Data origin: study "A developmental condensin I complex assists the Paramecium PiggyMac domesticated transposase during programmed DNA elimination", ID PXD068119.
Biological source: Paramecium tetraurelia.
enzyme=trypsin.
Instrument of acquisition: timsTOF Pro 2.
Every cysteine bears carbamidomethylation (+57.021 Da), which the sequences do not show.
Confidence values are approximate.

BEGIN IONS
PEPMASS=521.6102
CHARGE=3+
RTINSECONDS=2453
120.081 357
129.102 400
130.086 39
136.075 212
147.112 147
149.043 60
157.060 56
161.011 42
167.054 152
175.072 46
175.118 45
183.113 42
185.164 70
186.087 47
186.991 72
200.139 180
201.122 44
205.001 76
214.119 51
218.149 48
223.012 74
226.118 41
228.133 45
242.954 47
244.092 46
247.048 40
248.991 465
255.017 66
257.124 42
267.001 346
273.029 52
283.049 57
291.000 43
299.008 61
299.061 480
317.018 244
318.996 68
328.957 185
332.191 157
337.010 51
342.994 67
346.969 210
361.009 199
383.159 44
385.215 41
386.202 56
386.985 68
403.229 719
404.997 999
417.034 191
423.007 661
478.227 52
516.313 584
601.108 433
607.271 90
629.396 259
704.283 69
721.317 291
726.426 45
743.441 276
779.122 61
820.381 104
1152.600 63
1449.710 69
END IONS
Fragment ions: 147.11 is y1+ +K, 218.15 is y2+ +A, 332.19 is y3+ +N, 403.23 is y4+ +A, 516.31 is y5+ +I, 629.40 is y6+ +L, 743.44 is y7+ +N, 478.23 is b4+, 607.27 is b5+ +E, 721.32 is b6+ +N, 820.38 is b7+ +V, 129.10 is y1-H2O+, 130.09 is y1-NH3+, 200.14 is y2-H2O+, 201.12 is y2-NH3+, 385.22 is y4-H2O+, 386.20 is y4-NH3+, 704.28 is b6-NH3+, 175.07 is a2+, 257.12 is internal ANA, 120.08 is Imm-F
Rank 1: SDKFENVNLIANAK
Certainty: 99%
PTMs: none
Molecular formula: C68H111N19O23
Calculated mass: 1561.8100 Da
Precursor mass error: -0.8 ppm
Intensity explained: 38%
Source protein: Poly(A) RNA polymerase mitochondrial-like central palm domain-containing protein (GSPATT00019202001, A0DPQ3)
Taxon: Paramecium tetraurelia
Precursor neutral mass: 1561.809 Da